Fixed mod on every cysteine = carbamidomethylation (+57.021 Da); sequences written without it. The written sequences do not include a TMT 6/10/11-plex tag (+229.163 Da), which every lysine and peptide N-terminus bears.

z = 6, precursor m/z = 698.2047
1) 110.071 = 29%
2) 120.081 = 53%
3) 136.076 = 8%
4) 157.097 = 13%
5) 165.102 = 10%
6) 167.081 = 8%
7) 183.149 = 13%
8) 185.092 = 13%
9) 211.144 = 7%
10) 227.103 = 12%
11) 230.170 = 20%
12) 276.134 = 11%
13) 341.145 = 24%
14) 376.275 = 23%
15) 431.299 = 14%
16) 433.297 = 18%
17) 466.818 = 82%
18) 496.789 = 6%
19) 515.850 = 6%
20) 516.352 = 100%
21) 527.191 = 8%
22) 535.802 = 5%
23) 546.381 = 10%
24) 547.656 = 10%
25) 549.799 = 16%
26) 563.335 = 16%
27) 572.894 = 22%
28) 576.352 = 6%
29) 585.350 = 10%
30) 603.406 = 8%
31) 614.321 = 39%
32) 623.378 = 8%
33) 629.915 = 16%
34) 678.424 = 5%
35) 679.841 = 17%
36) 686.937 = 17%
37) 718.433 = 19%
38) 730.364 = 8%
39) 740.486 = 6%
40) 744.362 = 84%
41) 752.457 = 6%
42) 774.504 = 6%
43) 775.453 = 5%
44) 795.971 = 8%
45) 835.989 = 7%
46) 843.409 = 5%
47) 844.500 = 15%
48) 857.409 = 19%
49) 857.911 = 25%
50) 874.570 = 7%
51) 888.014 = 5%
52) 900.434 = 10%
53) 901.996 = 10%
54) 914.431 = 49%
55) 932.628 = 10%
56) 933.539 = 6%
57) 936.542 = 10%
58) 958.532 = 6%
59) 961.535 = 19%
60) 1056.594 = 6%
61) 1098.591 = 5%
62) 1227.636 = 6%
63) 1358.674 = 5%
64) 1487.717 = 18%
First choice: FILDGWHEMEPENPLFQPSPSMNNLVAQKK
Reliability: 99%
Not ruled out: nothing close
Chemical formula: C182[13C]12H298N43[15N]3O52S2; Calculated monoisotopic mass: 4183.1843 Da; Error: +0.1 ppm; Bond coverage: 22 of 29
Ions assigned:
1) 110.071 = 29% = immonium H
2) 120.081 = 53% = immonium F
3) 136.076 = 8% = ?
4) 157.097 = 13% = int. PS-CO
5) 165.102 = 10% = ?
6) 167.081 = 8% = int. PS-H2O
7) 183.149 = 13% = int. PL-CO
8) 185.092 = 13% = int. PS
9) 211.144 = 7% = int. PL
10) 227.103 = 12% = int. EP
11) 230.170 = 20% = intact tag
12) 276.134 = 11% = int. FQ
13) 341.145 = 24% = int. PEN
14) 376.275 = 23% = y(1)
15) 431.299 = 14% = y(3)^2
16) 433.297 = 18% = ?
17) 466.818 = 82% = y(4)^2
18) 496.789 = 6% = ?
19) 515.850 = 6% = ?
20) 516.352 = 100% = y(5)^2
21) 527.191 = 8% = int. HEME
22) 535.802 = 5% = ?
23) 546.381 = 10% = ?
24) 547.656 = 10% = ?
25) 549.799 = 16% = b(7)^2
26) 563.335 = 16% = y(11)^3
27) 572.894 = 22% = y(6)^2
28) 576.352 = 6% = ?
29) 585.350 = 10% = ?
30) 603.406 = 8% = b(3)
31) 614.321 = 39% = b(8)^2
32) 623.378 = 8% = ?
33) 629.915 = 16% = y(7)^2
34) 678.424 = 5% = y(8)-NH3^2
35) 679.841 = 17% = b(9)^2
36) 686.937 = 17% = y(8)^2
37) 718.433 = 19% = b(4)
38) 730.364 = 8% = ?
39) 740.486 = 6% = ?
40) 744.362 = 84% = b(10)^2
41) 752.457 = 6% = y(9)^2
42) 774.504 = 6% = ?
43) 775.453 = 5% = b(5)
44) 795.971 = 8% = y(10)^2
45) 835.989 = 7% = y(11)-NH3^2
46) 843.409 = 5% = ?
47) 844.500 = 15% = y(11)^2
48) 857.409 = 19% = b(12)^2
49) 857.911 = 25% = b(12)^2 iso1
50) 874.570 = 7% = ?
51) 888.014 = 5% = y(12)^2
52) 900.434 = 10% = ?
53) 901.996 = 10% = ?
54) 914.431 = 49% = b(13)^2
55) 932.628 = 10% = y(4)
56) 933.539 = 6% = a(6)
57) 936.542 = 10% = y(13)^2
58) 958.532 = 6% = ?
59) 961.535 = 19% = b(6)
60) 1056.594 = 6% = ?
61) 1098.591 = 5% = b(7)
62) 1227.636 = 6% = b(8)
63) 1358.674 = 5% = b(9)
64) 1487.717 = 18% = b(10)

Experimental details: Sample: Mus musculus. Protease: trypsin. The measurements used Orbitrap Exploris 240 as the mass spectrometer and HCD for fragmentation.